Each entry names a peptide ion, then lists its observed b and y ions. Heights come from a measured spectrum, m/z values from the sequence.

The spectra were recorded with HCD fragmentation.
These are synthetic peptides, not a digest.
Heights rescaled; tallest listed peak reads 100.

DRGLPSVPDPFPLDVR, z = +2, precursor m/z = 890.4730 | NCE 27
* mass: 843.472 RelativeIntensity: 100 annotation: y7
* mass: 937.474 RelativeIntensity: 98 annotation: b9
* mass: 274.187 RelativeIntensity: 58 annotation: y2
* mass: 1506.759 RelativeIntensity: 36 annotation: b14
* mass: 832.960 RelativeIntensity: 24 annotation: y15++
* mass: 175.119 RelativeIntensity: 5 annotation: y1
* mass: 1055.552 RelativeIntensity: 4 annotation: y9
* mass: 725.394 RelativeIntensity: 3 annotation: b7
* mass: 822.447 RelativeIntensity: 3 annotation: b8
* mass: 1181.595 RelativeIntensity: 3 annotation: b11
* mass: 1338.705 RelativeIntensity: 3 annotation: y12
* mass: 272.135 RelativeIntensity: 2 annotation: b2
* mass: 442.241 RelativeIntensity: 2 annotation: b4
* mass: 1508.811 RelativeIntensity: 2 annotation: y14
* mass: 1605.827 RelativeIntensity: 2 annotation: b15
* mass: 599.351 RelativeIntensity: 1 annotation: y5
* mass: 669.856 RelativeIntensity: 1 annotation: y12++
* mass: 1391.732 RelativeIntensity: 1 annotation: b13

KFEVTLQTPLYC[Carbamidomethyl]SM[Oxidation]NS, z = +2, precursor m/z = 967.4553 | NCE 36
* mass: 947.520 RelativeIntensity: 100 annotation: b8
* mass: 987.391 RelativeIntensity: 68 annotation: y8
* mass: 367.128 RelativeIntensity: 66 annotation: y3
* mass: 220.093 RelativeIntensity: 59 annotation: y2
* mass: 504.282 RelativeIntensity: 59 annotation: b4
* mass: 454.160 RelativeIntensity: 58 annotation: y4
* mass: 718.413 RelativeIntensity: 56 annotation: b6
* mass: 846.472 RelativeIntensity: 56 annotation: b7
* mass: 405.213 RelativeIntensity: 53 annotation: b3
* mass: 605.329 RelativeIntensity: 51 annotation: b5
* mass: 1157.656 RelativeIntensity: 44 annotation: b10
* mass: 614.191 RelativeIntensity: 34 annotation: y5
* mass: 276.171 RelativeIntensity: 31 annotation: b2
* mass: 777.254 RelativeIntensity: 25 annotation: y6
* mass: 1320.720 RelativeIntensity: 22 annotation: b11
* mass: 106.050 RelativeIntensity: 8 annotation: y1

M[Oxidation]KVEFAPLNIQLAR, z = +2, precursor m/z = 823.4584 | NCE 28
* mass: 924.562 RelativeIntensity: 100 annotation: y8
* mass: 1271.711 RelativeIntensity: 64 annotation: y11
* mass: 995.600 RelativeIntensity: 47 annotation: y9
* mass: 1370.779 RelativeIntensity: 45 annotation: y12
* mass: 1142.668 RelativeIntensity: 41 annotation: y10
* mass: 276.138 RelativeIntensity: 40 annotation: b2
* mass: 375.206 RelativeIntensity: 40 annotation: b3
* mass: 722.354 RelativeIntensity: 31 annotation: b6
* mass: 504.249 RelativeIntensity: 16 annotation: b4
* mass: 651.317 RelativeIntensity: 13 annotation: b5
* mass: 487.299 RelativeIntensity: 5 annotation: y4
* mass: 749.941 RelativeIntensity: 5 annotation: y13++
* mass: 175.119 RelativeIntensity: 4 annotation: y1
* mass: 246.156 RelativeIntensity: 3 annotation: y2
* mass: 359.240 RelativeIntensity: 3 annotation: y3
* mass: 600.383 RelativeIntensity: 3 annotation: y5
* mass: 714.426 RelativeIntensity: 3 annotation: y6
* mass: 827.510 RelativeIntensity: 2 annotation: y7
* mass: 1471.798 RelativeIntensity: 2 annotation: b13
* mass: 932.491 RelativeIntensity: 1 annotation: b8
* mass: 1159.618 RelativeIntensity: 1 annotation: b10

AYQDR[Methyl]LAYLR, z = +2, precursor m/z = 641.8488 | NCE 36
* mass: 175.119 RelativeIntensity: 100 annotation: y1
* mass: 403.256 RelativeIntensity: 94 annotation: y6++
* mass: 995.495 RelativeIntensity: 51 annotation: b8
* mass: 635.388 RelativeIntensity: 41 annotation: y5
* mass: 522.303 RelativeIntensity: 38 annotation: y4
* mass: 832.431 RelativeIntensity: 35 annotation: b7
* mass: 1108.579 RelativeIntensity: 27 annotation: b9
* mass: 235.108 RelativeIntensity: 20 annotation: b2
* mass: 288.203 RelativeIntensity: 14 annotation: y2
* mass: 451.266 RelativeIntensity: 14 annotation: y3
* mass: 761.394 RelativeIntensity: 12 annotation: b6
* mass: 648.310 RelativeIntensity: 9 annotation: b5
* mass: 460.769 RelativeIntensity: 7 annotation: y7++
* mass: 363.166 RelativeIntensity: 3 annotation: b3
* mass: 524.799 RelativeIntensity: 3 annotation: y8++
* mass: 606.330 RelativeIntensity: 3 annotation: y9++